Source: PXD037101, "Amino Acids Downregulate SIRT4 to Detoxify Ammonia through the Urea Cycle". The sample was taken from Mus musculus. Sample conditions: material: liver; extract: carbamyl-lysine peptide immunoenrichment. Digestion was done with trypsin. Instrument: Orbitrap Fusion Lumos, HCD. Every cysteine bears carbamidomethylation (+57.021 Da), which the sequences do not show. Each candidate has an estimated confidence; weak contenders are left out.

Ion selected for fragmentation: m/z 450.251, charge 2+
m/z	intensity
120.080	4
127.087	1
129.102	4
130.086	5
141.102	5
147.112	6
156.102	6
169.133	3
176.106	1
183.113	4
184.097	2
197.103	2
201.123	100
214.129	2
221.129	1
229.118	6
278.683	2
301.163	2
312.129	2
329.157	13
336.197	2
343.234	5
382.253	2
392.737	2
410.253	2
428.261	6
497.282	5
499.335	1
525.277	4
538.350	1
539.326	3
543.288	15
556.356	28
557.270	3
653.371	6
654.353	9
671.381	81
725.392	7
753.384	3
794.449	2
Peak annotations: 147.112: y1; 343.234: y3; 499.335: y4; 556.356: y5; 278.683: y5^2; 671.381: y6; 336.197: y6^2; 392.737: y7^2; 229.118: b2; 557.270: b5; 753.384: b7; 129.102: y1-18; 130.086: y1-17; 539.326: y5-17; 653.371: y6-18; 654.353: y6-17; 201.123: a2; 725.392: a7; 214.129: internal GR; 329.157: internal DGR; 410.253: internal GRPV
Leading candidate: DIDGRPVK (0.99)
Calculated mass: 898.4872 Da
Share of listed intensity explained: 81%
Order taken from the database: P6-V7